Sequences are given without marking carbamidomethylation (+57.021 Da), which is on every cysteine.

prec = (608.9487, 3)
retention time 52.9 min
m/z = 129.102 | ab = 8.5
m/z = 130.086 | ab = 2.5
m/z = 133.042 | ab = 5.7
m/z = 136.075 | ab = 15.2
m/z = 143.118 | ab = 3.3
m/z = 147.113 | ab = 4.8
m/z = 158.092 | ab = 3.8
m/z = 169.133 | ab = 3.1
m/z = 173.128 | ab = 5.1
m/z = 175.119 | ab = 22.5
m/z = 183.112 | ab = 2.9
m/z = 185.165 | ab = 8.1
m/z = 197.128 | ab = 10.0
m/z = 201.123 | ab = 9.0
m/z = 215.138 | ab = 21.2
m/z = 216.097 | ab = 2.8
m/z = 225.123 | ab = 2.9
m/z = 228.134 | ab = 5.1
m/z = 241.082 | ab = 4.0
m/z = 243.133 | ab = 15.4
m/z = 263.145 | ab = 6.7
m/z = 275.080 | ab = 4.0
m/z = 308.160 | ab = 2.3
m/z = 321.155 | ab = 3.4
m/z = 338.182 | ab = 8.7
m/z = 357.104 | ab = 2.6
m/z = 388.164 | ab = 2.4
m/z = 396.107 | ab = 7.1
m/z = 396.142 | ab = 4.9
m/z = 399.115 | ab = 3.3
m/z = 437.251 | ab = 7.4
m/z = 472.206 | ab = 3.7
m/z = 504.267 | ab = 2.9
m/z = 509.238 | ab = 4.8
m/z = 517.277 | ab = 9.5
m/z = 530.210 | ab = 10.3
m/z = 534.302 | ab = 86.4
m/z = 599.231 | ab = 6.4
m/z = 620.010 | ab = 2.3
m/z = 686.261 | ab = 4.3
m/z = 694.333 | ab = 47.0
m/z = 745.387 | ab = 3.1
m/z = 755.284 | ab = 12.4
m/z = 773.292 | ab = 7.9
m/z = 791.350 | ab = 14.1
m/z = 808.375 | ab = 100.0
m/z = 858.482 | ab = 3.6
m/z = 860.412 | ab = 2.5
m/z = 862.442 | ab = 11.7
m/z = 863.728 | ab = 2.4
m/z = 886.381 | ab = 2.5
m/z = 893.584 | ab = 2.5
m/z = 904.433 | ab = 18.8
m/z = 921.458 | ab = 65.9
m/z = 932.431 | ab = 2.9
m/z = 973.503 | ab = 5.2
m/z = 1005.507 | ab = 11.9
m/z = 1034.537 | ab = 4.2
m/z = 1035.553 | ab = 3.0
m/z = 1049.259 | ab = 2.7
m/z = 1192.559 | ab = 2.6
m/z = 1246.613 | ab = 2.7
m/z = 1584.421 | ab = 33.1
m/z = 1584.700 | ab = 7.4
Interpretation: LEGDDSSSILNCPVYR
Conf.: 99%
Mods: only the fixed ones
Chemical formula: C76H121N21O29S
Precursor error: -6.4 ppm
Share of listed intensity explained: 75%
Backbone bonds with an ion: 11 of 15
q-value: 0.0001
Precursor neutral mass: 1823.824 Da
Residues the ladder does not order: L1-E2
Peak assignments:
y1 +R 175.119
y2 +Y 338.182
y3 +V 437.251
y4 +P 534.302
y5 +C 694.333
y6 +N 808.375
y7 +L 921.458
y8 +I 1034.537
y13^3+ 509.238
b2 +LE 243.133
b5 +GDD 530.210
y1-17 158.092
y2-17 321.155
y4-17 517.277
y6-17 791.350
y7-17 904.433
b2-18 225.123
b6-18 599.231
b7-18 686.261
b8-18 773.292
b9-18 886.381
a2 215.138
PV-28 internal 169.133
SI-28 internal 173.128
SI-18 internal 183.112
PV internal 197.128
SI internal 201.123
LN internal 228.134
NC internal 275.080
LNC internal 388.164
C(cam) immonium 133.042
Y immonium 136.075

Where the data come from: Source species: Schistosoma mansoni. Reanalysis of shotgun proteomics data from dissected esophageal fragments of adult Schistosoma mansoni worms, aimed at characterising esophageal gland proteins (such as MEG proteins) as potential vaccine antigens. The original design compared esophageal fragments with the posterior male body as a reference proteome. Sample conditions: material: esophageal fragment of adult worm; time: adult, 45 days after mouse infection. Digestion was done with trypsin. What were the spectra measured on? Q Exactive HF.